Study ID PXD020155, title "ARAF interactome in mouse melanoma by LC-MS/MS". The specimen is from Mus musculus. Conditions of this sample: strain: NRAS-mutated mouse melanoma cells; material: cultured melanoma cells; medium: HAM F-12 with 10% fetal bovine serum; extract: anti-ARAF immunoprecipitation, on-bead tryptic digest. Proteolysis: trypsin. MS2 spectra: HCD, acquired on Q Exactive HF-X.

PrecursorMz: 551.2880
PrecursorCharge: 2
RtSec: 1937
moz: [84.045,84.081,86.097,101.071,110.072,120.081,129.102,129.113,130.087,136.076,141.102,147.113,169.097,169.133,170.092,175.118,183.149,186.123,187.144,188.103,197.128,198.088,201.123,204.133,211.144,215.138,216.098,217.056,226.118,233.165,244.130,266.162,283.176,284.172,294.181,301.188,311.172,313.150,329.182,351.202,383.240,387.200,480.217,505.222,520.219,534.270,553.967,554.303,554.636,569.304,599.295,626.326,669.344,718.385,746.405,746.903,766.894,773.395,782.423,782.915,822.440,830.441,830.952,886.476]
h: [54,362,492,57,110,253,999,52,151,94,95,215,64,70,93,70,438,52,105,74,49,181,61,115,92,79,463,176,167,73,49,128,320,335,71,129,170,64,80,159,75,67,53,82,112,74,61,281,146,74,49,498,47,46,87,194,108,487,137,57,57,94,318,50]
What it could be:
1) GGTLFGGEVHK 99%
Mods: none | Theoretical neutral mass: 1100.5615 Da | Precursor mass error: -0.0 ppm | Share of listed intensity explained: 54% | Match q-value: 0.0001 | Source protein: Lamina-associated polypeptide 2, isoforms alpha/zeta (Tmpo, Q61033) | Position in protein: 674-684 | Observed mass: 1100.561 Da | Order taken from the database: G1-T3, G7-E8
Annotated peaks:
| m/z | ion |
|---|---|
| 84.05 | imm E-H2O |
| 84.08 | imm K-NH3 |
| 86.10 | imm L/I |
| 110.07 | imm H |
| 120.08 | imm F |
| 129.10 | y1-H2O |
| 130.09 | y1-NH3 |
| 147.11 | y1 |
| 188.10 | a3 |
| 198.09 | b3-H2O |
| 216.10 | b3 |
| 266.16 | y2-H2O |
| 284.17 | y2 |
| 301.19 | a4 |
| 311.17 | b4-H2O |
| 329.18 | b4 |
| 383.24 | y3 |
| 387.20 | y7++ |
| 569.30 | y5 |
| 626.33 | y6 |
| 773.40 | y7 |
| 886.48 | y8 |